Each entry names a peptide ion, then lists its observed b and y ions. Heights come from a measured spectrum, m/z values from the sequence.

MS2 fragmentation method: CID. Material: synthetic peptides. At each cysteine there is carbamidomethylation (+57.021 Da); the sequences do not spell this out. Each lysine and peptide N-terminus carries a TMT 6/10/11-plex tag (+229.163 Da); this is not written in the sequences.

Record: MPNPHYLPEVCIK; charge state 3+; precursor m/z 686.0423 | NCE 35
376.276   19 = y1
403.713   62 = b5++
485.244   94 = b6++
487.781   25 = y6++
489.360   12 = y2
541.786   81 = b7++
544.323   12 = y7++
572.306   25 = b3
649.390   25 = y3
654.834   31 = b9++
669.359   12 = b4
704.368   12 = b10++
748.459   12 = y4
784.384   6 = b11++
806.418   12 = b5
840.926   12 = b12++
848.458   6 = y12++
974.554   100 = y6
1082.565   19 = b7
1087.638   12 = y7

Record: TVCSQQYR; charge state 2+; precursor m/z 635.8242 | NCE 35
331.218   54 = b1
338.182   15 = y2
430.286   54 = b2
466.241   6 = y3
590.317   100 = b3
594.299   15 = y4
677.349   15 = b4
681.331   33 = y5
805.408   65 = b5
841.362   75 = y6
933.466   93 = b6
940.431   99 = y7
1096.529   58 = b7

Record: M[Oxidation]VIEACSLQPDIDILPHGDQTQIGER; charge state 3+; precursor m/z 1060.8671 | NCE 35
361.183   2 = y3
377.206   2 = b1
473.733   3 = y8++
474.267   3 = y4
476.274   3 = b2
502.244   2 = y9++
570.773   12 = y10++
589.358   4 = b3
602.326   3 = y5
619.300   26 = y11++
675.842   7 = y12++
703.373   4 = y6
718.401   9 = b4
732.384   7 = y13++
789.438   10 = b5
831.432   17 = y7
846.439   20 = y15++
903.953   3 = y16++
946.459   8 = y8
949.468   8 = b6
952.479   29 = y17++
1003.480   28 = y9
1016.508   6 = y18++
1036.500   8 = b7
1073.050   2 = y19++
1089.560   2 = b17++
1116.566   4 = y20++
1118.071   3 = b18++
1140.539   8 = y10
1149.585   11 = b8
1175.585   7 = b19++
1196.582   2 = y21++
1232.100   3 = y22++
1237.592   100 = y11
1239.614   13 = b20++
1277.643   58 = b9
1290.138   2 = b21++
1296.622   3 = y23++
1350.676   15 = y12
1353.164   4 = y24++
1354.167   4 = b22++
1402.698   2 = y25++
1410.709   6 = b23++
1463.760   4 = y13
1489.723   6 = b11
1503.741   3 = b25++
1578.787   5 = y14
1602.807   2 = b12
1691.871   1 = y15
1717.834   4 = b13
1830.918   3 = b14
1903.951   7 = y17
1944.002   6 = b15

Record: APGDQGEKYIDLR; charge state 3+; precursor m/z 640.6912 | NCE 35
288.203   22 = y2
301.207   3 = b1
570.308   9 = b4
621.348   2 = b8++
675.883   9 = y9++
702.880   1 = b9++
759.422   2 = b10++
810.433   6 = y12++
816.935   100 = b11++
873.477   2 = b12++
884.431   2 = b7

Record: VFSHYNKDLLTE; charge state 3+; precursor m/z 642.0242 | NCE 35
474.284   6 = y6++
476.307   12 = b2
563.339   6 = b3
612.837   12 = y8++
667.885   35 = b7++
681.367   6 = y9++
700.398   71 = b4
725.398   100 = b8++
781.940   41 = b9++
798.417   6 = y11++
838.482   47 = b10++
863.461   12 = b5
889.006   12 = b11++
947.561   12 = y6
977.504   6 = b6
1061.604   24 = y7
1224.667   6 = y8

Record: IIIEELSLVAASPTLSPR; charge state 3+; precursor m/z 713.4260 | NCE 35
272.172   6 = y2
343.254   2 = b1
359.204   8 = y3
472.288   2 = y4
499.785   3 = y10++
556.327   3 = y11++
569.422   4 = b3
573.336   2 = y5
599.843   4 = y12++
656.385   100 = y13++
670.388   48 = y6
698.465   14 = b4
757.420   42 = y7
785.428   1 = y15++
827.508   1 = b5
828.457   32 = y8
899.495   19 = y9
940.592   5 = b6
998.563   9 = y10
1027.624   2 = b7
1140.708   2 = b8
1239.776   2 = b9
1310.813   2 = b10
1311.763   1 = y13
1381.850   2 = b11
1468.882   3 = b12

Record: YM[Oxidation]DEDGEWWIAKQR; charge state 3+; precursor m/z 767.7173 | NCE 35
608.861   36 = y7++
655.296   7 = b3
701.893   100 = y9++
731.473   7 = y4
823.928   36 = y11++
899.365   14 = b5
1064.016   7 = b13++
1085.429   7 = b7

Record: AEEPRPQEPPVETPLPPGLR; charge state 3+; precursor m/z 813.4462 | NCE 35
301.207   3 = b1
406.727   1 = b5++
430.250   9 = b2
519.282   1 = b7++
539.330   4 = y5
559.292   37 = b3
583.804   31 = b8++
632.330   2 = b9++
636.869   8 = y12++
680.857   1 = b10++
730.391   4 = b11++
749.467   8 = y7
765.420   1 = y14++
794.912   18 = b12++
845.436   3 = b13++
850.515   9 = y8
940.523   100 = y17++
950.504   12 = b15++
979.557   1 = y9
1005.044   5 = y18++
1069.566   4 = y19++
1132.610   4 = b19++
1166.600   2 = b8
1175.678   2 = y11
1272.731   19 = y12
1626.885   2 = y15

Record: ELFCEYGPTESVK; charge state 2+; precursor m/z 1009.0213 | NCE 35
359.213   22 = b1
376.276   27 = y1
472.297   31 = b2
473.774   1 = y7++
475.344   10 = y2
562.376   36 = y3
619.365   33 = b3
691.419   11 = y4
779.396   26 = b4
792.466   5 = y5
889.519   56 = y6
908.439   78 = b5
946.541   100 = y7
1071.502   70 = b6
1109.604   66 = y8
1128.523   51 = b7
1225.576   2 = b8
1238.647   20 = y9
1326.624   7 = b9
1398.677   37 = y10
1455.666   23 = b10
1542.698   9 = b11
1545.746   23 = y11
1641.767   14 = b12
1658.830   16 = y12

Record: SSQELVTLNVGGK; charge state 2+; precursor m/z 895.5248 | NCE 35
317.202   5 = b1
376.276   12 = y1
404.234   6 = b2
433.297   13 = y2
490.319   50 = y3
532.293   15 = b3
589.387   27 = y4
661.335   68 = b4
703.430   62 = y5
774.419   78 = b5
816.514   44 = y6
873.488   84 = b6
917.562   100 = y7
974.536   35 = b7
1016.630   49 = y8
1087.620   19 = b8
1129.714   37 = y9
1201.663   31 = b9
1258.757   15 = y10
1300.731   28 = b10
1357.752   7 = b11
1386.815   6 = y11
1414.774   4 = b12
1473.847   9 = y12

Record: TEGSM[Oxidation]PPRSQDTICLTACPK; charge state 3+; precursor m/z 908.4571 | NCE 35
376.276   11 = y1
460.260   11 = b2
473.328   67 = y2
633.359   33 = y3
704.396   22 = y4
716.340   100 = b11++
751.349   22 = b5
805.444   33 = y5
823.406   11 = b13++
889.958   22 = y13++
918.528   11 = y6
959.964   22 = b15++
987.011   44 = y15++
1010.487   22 = b16++
1046.006   11 = b17++
1078.559   22 = y7
1126.021   33 = b18++
1292.690   67 = y9